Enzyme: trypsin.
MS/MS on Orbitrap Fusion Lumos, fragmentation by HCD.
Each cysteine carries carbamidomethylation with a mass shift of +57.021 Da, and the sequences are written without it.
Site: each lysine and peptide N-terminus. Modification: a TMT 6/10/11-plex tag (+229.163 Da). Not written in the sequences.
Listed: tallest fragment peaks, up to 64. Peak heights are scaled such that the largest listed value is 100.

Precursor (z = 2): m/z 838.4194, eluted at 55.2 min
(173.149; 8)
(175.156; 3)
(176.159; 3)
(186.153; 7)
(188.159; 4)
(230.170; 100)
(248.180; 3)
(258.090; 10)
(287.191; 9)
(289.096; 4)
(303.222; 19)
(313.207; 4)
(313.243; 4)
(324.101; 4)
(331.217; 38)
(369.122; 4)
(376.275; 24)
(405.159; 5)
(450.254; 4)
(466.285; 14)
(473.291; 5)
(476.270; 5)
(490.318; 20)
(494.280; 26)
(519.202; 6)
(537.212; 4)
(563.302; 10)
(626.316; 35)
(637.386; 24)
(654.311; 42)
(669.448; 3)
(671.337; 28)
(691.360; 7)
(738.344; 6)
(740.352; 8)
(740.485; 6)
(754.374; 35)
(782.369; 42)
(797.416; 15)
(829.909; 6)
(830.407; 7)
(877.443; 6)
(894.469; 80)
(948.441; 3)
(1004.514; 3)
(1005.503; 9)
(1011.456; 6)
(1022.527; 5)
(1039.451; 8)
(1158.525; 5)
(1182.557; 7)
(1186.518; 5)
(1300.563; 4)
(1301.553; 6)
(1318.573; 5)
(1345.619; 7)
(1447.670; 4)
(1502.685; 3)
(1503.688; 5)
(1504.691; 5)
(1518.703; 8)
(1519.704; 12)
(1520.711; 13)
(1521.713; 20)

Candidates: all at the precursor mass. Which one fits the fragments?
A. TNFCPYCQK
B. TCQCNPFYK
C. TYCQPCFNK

C.

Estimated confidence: very strong
Matched peaks:
376.275	y1 +K
490.318	y2 +N
637.386	y3 +F
797.416	y4 +C
894.469	y5 +P
1022.527	y6 +Q
1182.557	y7 +C
1345.619	y8 +Y
331.217	b1 +T
494.280	b2 +Y
654.311	b3 +C
782.369	b4 +Q
1039.451	b6 +PC
1186.518	b7 +F
1300.563	b8 +N
473.291	y2-NH3
877.443	y5-NH3
1005.503	y6-NH3
476.270	b2-H2O
303.222	a1
466.285	a2
626.316	a3
754.374	a4
1011.456	a6
1158.525	a7
829.909	parent-NH3 2+
258.090	internal PC
289.096	internal CQ
324.101	internal YC
405.159	internal PCF
519.202	internal PCFN
230.170	whole tag
830.407	parent-NH3 2+ M+1